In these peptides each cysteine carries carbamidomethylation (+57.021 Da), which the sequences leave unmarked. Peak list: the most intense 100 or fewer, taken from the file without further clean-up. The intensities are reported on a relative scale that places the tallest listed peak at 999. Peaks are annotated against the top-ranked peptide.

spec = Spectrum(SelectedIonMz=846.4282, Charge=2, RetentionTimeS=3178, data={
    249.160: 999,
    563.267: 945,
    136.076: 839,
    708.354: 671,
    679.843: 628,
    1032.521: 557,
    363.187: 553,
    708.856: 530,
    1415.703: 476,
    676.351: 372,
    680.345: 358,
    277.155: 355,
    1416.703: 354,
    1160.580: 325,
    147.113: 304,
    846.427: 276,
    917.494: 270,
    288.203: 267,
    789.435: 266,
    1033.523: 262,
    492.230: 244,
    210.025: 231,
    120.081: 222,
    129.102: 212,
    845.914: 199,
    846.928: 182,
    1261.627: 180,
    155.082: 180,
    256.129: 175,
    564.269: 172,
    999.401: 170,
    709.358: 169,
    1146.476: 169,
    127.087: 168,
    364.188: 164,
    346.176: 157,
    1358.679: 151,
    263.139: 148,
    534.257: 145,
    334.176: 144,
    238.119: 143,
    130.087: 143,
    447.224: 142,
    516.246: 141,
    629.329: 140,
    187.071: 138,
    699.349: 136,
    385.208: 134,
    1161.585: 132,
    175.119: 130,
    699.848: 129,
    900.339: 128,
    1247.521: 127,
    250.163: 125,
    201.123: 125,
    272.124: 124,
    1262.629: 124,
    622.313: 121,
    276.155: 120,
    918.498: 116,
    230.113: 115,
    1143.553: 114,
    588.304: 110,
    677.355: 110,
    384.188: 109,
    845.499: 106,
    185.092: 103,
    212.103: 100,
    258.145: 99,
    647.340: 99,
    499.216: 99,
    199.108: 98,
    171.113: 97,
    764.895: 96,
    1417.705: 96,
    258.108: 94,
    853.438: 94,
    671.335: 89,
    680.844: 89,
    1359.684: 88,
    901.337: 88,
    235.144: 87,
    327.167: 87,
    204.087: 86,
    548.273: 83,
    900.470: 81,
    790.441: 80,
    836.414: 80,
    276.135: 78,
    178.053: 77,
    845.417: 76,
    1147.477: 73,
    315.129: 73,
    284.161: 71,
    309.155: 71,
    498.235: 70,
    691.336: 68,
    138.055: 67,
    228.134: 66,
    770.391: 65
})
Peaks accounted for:
- 147.113: y1
- 276.155: y2
- 363.187: y3
- 492.230: y4
- 563.267: y5
- 676.351: y6
- 789.435: y7
- 917.494: y8
- 1032.521: y9
- 1160.580: y10
- 1261.627: y11
- 1358.679: y12
- 679.843: y12²⁺
- 1415.703: y13
- 708.354: y13²⁺
- 764.895: y14²⁺
- 277.155: b2
- 334.176: b3
- 129.102: y1-H2O
- 130.087: y1-NH3
- 258.145: y2-H2O
- 900.470: y8-NH3
- 1143.553: y10-NH3
- 622.313: y11-H2O²⁺
- 671.335: y12-NH3²⁺
- 699.349: y13-H2O²⁺
- 249.160: a2
- 846.427: precursor²⁺
- 127.087: internal GP-CO
- 155.082: internal GP
- 171.113: internal LG
- 199.108: internal PT
- 212.103: internal TQ-H2O
- 230.113: internal TQ
- 238.119: internal GPT-H2O
- 256.129: internal GPT
- 309.155: internal PTQ-H2O
- 327.167: internal PTQ
- 384.188: internal GPTQ
- 136.076: Y immonium
- 250.163: a2 13C
- 364.188: y3 13C
- 564.269: y5 13C
- 677.355: y6 13C
- 680.345: y12²⁺ 13C
- 680.844: y12²⁺ 13C2
- 699.848: y13-H2O²⁺ 13C
- 708.856: y13²⁺ 13C
- 709.358: y13²⁺ 13C2
- 790.441: y7 13C
- 846.928: precursor²⁺ 13C
- 918.498: y8 13C
- 1033.523: y9 13C
- 1161.585: y10 13C
- 1262.629: y11 13C
- 1359.684: y12 13C
- 1416.703: y13 13C
- 1417.705: y13 13C2
Candidate peptides: {"YLGPTQDQLIAESEK": "99%"}
Chemical formula: C74H118N18O27 | Calculated mass: 1690.8414 Da | Precursor mass error: +0.3 ppm | Matched intensity: 74% | Bonds covered: 14 of 14 | Organism: Porites lobata | Measured neutral mass: 1690.842 Da | Order not shown by the fragments: none

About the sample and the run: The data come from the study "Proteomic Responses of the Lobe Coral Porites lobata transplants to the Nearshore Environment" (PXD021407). Taxon: Porites lobata. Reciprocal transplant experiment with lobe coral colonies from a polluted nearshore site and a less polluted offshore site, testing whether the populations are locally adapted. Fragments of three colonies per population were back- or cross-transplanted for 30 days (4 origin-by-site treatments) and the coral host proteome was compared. Coral host S9 fraction in 6 M urea, centrifuged to remove zooxanthellae; reduced, alkylated, trypsin-digested; nanoLC C18 (5-35% acetonitrile, 90 min) on Q Exactive, top-20 DDA, triplicate injections, QC every 5th injection. Sample conditions: material: coral fragment; extract: host S9 post-mitochondrial protein fraction, tryptic digest. The proteins were cleaved with trypsin. Spectra were acquired by HCD fragmentation; the instrument was Q Exactive.